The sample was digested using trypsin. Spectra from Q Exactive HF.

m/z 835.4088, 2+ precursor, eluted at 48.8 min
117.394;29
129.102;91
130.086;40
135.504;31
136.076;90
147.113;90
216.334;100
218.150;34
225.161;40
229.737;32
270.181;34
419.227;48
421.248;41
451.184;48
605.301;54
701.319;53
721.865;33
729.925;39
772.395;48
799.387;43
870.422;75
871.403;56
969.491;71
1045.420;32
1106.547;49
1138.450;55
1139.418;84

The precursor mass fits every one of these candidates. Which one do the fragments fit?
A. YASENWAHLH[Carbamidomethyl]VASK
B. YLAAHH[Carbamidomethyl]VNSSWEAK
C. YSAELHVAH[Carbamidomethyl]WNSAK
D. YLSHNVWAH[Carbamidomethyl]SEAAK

C = YSAELHVAH[Carbamidomethyl]WNSAK. Compare the matched b and y ions: 2 for A, 3 for B, 10 for C and 2 for D.

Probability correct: 90%
Fragment matches:
129.102,y1-H2O
130.086,y1-NH3
136.076,Imm-Y
147.113,y1
218.150,y2
419.227,y4
451.184,b4
605.301,y5
701.319,b6
799.387,y6
870.422,y7
969.491,y8
1106.547,y9